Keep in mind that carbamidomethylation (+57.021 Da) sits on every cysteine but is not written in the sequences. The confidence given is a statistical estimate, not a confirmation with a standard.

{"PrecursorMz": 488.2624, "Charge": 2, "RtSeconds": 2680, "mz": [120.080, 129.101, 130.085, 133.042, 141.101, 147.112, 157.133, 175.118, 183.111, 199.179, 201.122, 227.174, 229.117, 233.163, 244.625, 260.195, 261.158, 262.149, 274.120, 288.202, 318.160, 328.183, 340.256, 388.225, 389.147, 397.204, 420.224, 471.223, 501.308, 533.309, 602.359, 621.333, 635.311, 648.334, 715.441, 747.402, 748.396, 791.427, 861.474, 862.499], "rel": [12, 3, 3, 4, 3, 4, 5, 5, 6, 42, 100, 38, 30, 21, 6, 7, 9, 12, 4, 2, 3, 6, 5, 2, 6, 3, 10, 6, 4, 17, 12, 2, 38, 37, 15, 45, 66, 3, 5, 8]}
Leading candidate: DLVDLCLK
Match probability: 99%
Elemental formula: C42H74N10O14S | Share of listed intensity explained: 45% | Protein: Probable 26S proteasome regulatory subunit rpn-6.1 (rpn-6.1, Q20938) | Protein's organism: Caenorhabditis elegans | Stretches of unproven order: D1-L2
Fragment ions:
- 147.112: y1
- 260.195: y2
- 420.224: y3
- 533.309: y4
- 648.334: y5
- 747.402: y6
- 229.117: b2
- 328.183: b3
- 129.101: y1-H2O
- 130.085: y1-NH3
- 201.122: a2
- 274.120: internal LC
- 389.147: internal DLC
- 133.042: immonium C(cam)

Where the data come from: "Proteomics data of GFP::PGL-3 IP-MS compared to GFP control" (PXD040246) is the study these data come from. The sample under study is from Caenorhabditis elegans. Sample details: material: embryos; treatment: heat stress (26 °C); extract: GFP-Trap immunoprecipitation. The protease here was trypsin. Instrument: Orbitrap Exploris 480, HCD.